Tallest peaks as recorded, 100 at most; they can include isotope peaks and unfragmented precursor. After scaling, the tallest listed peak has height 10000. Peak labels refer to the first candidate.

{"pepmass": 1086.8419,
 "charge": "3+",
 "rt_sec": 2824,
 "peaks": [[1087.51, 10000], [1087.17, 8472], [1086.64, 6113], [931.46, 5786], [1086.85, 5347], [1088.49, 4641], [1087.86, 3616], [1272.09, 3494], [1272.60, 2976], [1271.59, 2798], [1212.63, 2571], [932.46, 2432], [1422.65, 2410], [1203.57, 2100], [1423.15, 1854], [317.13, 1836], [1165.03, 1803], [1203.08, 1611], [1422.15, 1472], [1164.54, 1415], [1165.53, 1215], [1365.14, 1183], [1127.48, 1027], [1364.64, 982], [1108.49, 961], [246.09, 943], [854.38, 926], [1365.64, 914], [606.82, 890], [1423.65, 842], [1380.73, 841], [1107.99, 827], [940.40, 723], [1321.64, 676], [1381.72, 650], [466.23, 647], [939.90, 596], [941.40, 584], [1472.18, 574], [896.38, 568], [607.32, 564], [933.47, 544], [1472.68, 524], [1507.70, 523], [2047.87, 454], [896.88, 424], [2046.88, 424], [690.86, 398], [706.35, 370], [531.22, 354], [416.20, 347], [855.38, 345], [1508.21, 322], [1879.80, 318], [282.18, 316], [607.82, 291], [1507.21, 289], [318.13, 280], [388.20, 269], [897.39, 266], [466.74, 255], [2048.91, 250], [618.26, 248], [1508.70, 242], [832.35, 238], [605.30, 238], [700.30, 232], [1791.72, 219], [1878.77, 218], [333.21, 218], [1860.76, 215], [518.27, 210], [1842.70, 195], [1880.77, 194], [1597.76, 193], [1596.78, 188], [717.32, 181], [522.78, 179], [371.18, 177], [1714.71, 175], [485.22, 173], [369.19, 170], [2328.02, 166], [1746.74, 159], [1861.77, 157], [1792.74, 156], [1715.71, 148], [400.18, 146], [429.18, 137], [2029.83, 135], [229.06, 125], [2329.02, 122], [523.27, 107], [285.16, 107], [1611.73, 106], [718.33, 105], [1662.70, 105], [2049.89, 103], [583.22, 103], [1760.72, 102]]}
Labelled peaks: 229.06 = b2-NH3, 246.09 = b2, 282.18 = internal PAL, 285.16 = internal NAV, 317.13 = b3, 318.13 = b3+i, 388.20 = a4, 400.18 = internal NAVD, 416.20 = b4, 466.23 = y9²⁺, 466.74 = y9²⁺+i, 518.27 = y5, 522.78 = y10²⁺, 523.27 = y10²⁺+i, 531.22 = b5, 605.30 = y6, 606.82 = y12²⁺, 607.32 = y12²⁺+i, 607.82 = y12²⁺+2i, 618.26 = b6, 690.86 = y14²⁺, 700.30 = b7-NH3, 706.35 = y7, 717.32 = b7, 718.33 = b7+i, 854.38 = b8, 855.38 = b8+i, 896.38 = b16²⁺, 896.88 = b16²⁺+i, 897.39 = b16²⁺+2i, 931.46 = y9, 932.46 = y9+i, 933.47 = y9+2i, 939.90 = b17²⁺, 940.40 = b17²⁺+i, 1086.85 = precursor³⁺, 1087.17 = precursor³⁺+i, 1087.51 = precursor³⁺+2i, 1107.99 = b21²⁺, 1108.49 = b21²⁺+i, 1127.48 = b11, 1164.54 = b22²⁺, 1165.03 = b22²⁺+i, 1165.53 = b22²⁺+2i, 1203.08 = y23²⁺, 1203.57 = y23²⁺+i, 1212.63 = y12, 1271.59 = y24²⁺, 1272.09 = y24²⁺+i, 1272.60 = y24²⁺+2i, 1364.64 = y26²⁺, 1365.14 = y26²⁺+i, 1365.64 = y26²⁺+2i, 1380.73 = y14, 1381.72 = y14+i, 1422.15 = y27²⁺, 1422.65 = y27²⁺+i, 1423.15 = y27²⁺+2i, 1423.65 = y27²⁺+3i, 1507.21 = y29²⁺, 1507.70 = y29²⁺+i, 1508.21 = y29²⁺+2i, 1508.70 = y29²⁺+3i, 1596.78 = y16, 1662.70 = b15, 1860.76 = b17-H2O, 1861.77 = b17-H2O+i, 1878.77 = b17, 2029.83 = b19-NH3, 2046.88 = b19, 2047.87 = b19+i
Candidates, best first:
- MNAVDSVHSADSRYEESPAPALPQTSGASQR - firm, 99%
Modified residues: none
Formula: C134H212N42O51S
Share of listed intensity explained: 80%
Cleavages seen: 17 of 30
Source protein: Protein Shroom3 (Shroom3, Q9QXN0)
Protein positions: 722-752
Taxon: Mus musculus
Observed mass: 3257.504 Da
Order not fixed by the main ion series: M1-N2, S9-D11, S12-E15, P18-A19, P20-A21, P23-Q24, G27-R31

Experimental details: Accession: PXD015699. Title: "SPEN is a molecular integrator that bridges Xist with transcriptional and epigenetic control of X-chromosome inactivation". Species of origin: Mus musculus. Recorded for this sample: material: nuclear extract; extract: GFP-trap immunoprecipitate. Enzyme: trypsin. Fragmentation was carried out by HCD, with Q Exactive HF-X as the instrument.